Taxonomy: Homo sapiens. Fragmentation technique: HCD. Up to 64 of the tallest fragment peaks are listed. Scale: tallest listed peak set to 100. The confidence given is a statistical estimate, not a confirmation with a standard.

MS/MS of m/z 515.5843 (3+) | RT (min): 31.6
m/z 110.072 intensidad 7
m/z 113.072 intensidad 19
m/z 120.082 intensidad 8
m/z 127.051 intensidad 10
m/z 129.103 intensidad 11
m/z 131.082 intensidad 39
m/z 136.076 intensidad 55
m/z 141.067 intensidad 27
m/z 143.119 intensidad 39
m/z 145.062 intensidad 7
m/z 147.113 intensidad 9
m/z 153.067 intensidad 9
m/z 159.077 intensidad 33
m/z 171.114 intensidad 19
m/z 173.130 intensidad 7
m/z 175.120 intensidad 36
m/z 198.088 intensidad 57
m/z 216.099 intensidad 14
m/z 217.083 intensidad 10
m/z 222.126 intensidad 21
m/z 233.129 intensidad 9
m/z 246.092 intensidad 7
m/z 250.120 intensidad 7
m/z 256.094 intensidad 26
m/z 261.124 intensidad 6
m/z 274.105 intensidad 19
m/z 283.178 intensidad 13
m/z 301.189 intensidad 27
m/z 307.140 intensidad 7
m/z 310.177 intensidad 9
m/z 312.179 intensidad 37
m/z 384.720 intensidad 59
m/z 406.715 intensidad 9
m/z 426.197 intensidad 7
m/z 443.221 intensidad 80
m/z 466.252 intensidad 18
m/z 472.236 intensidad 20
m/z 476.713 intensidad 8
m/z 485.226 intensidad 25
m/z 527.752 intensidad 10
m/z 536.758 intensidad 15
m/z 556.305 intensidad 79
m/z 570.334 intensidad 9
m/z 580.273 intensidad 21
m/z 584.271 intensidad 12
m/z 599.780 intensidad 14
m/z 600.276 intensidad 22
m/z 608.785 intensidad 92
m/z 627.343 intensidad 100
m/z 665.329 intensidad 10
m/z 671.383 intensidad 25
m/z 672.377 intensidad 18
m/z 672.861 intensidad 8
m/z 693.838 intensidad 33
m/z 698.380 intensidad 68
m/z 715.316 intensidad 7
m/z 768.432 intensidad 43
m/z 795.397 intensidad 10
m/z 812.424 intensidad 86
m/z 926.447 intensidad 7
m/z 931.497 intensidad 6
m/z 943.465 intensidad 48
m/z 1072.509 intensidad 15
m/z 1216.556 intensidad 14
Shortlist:
1) GTGLGSEMNAALMHR: confident, 99%
Chemical formula: C62H105N21O21S2; Share of listed intensity explained: 73%; Cleavages seen: 13 of 14; From protein: GRB2-related adapter protein 2 (GRAP2, O75791); Location: 245-259; Neutral mass: 1543.731 Da; Order not shown by the fragments: G1-T2
Marked peaks: 110.072: immonium H; 127.051: int GS-H2O; 131.082: a2; 141.067: b2-H2O; 143.119: int GL-CO; 145.062: int GS; 159.077: b2; 171.114: int GL; 175.120: y1; 198.088: b3-H2O; 216.099: b3; 217.083: int SE; 246.092: int MN; 256.094: int GSE-H2O; 274.105: int GSE; 312.179: y2; 406.715: y7^2; 426.197: y3-NH3; 443.221: y3; 472.236: y8^2; 527.752: y9-H2O^2; 536.758: y9^2; 556.305: y4; 580.273: y10^2; 584.271: b7-H2O; 599.780: y11-H2O^2; 600.276: y11-NH3^2; 608.785: y11^2; 627.343: y5; 665.329: y12^2; 693.838: y13^2; 698.380: y6; 715.316: b8-H2O; 795.397: y7-NH3; 812.424: y7; 943.465: y8; 1072.509: y9; 1216.556: y11